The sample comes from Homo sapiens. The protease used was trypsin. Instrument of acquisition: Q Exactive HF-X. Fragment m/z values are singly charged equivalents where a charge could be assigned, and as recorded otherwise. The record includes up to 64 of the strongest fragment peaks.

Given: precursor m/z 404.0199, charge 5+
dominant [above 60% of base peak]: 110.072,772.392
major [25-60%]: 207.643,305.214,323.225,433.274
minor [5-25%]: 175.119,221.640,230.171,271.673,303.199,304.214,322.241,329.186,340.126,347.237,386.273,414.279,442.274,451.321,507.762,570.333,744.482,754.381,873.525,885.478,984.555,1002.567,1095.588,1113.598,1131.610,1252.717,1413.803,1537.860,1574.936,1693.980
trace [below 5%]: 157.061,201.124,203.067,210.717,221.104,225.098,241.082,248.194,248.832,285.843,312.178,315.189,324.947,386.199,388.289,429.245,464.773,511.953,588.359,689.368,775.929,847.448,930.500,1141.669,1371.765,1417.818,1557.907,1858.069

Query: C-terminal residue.
Lysine [K].

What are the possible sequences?
[TMTpro]-QHSDLEEEHRK[TMTpro]
Posterior probability: 99%

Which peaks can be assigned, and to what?
H immonium at 110.07, int(SD) at 203.07, int(HS) at 225.10, y(3)^3+ at 248.83, y(2)^2+ at 304.21, whole tag at 305.21, b(3)^2+ at 329.19, int(HSD) at 340.13, b(1) at 433.27, y(1) at 451.32, b(6)^2+ at 507.76, b(2) at 570.33, y(3) at 744.48, b(4)-18 at 754.38, b(4) at 772.39, y(4) at 873.53, b(5) at 885.48, y(5)-18 at 984.56, y(5) at 1002.57, y(6)-18 at 1113.60, y(6) at 1131.61